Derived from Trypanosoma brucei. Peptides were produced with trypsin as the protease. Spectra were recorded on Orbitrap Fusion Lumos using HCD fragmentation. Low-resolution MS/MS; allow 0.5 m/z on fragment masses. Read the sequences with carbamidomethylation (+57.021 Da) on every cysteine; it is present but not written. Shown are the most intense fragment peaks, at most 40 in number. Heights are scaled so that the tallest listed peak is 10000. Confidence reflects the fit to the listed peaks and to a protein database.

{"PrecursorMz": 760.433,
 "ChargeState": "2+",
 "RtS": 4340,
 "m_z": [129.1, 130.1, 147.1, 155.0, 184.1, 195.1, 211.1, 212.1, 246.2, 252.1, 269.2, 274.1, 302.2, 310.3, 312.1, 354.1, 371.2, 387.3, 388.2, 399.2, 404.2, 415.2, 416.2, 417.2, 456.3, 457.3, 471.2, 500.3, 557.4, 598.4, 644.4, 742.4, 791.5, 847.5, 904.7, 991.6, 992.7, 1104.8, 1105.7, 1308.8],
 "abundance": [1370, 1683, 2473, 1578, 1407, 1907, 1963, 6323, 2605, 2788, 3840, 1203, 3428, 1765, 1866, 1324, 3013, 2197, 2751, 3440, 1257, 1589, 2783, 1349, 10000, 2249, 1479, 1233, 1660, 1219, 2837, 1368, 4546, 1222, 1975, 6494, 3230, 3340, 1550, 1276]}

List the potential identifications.
NPGFISIFSTPIVK
Probability: 0.99

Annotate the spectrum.
129.1: y1-H2O
130.1: y1-NH3
147.1: y1
184.1: a2
195.1: b2-NH3
212.1: b2
246.2: y2
252.1: b3-NH3
269.2: b3
387.3: y7-H2O^2
388.2: a4
399.2: b4-NH3
416.2: b4
456.3: y4
457.3: y4 13C
557.4: y5
598.4: b6-H2O
644.4: y6
791.5: y7
904.7: y8
991.6: y9
992.7: y9 13C
1104.8: y10
1105.7: y10 13C
1308.8: y12

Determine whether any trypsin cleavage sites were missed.
The peptide contains none.

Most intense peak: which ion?
mz=456.3; ion=y4; description=the last 4 residues (PIVK), charge 1+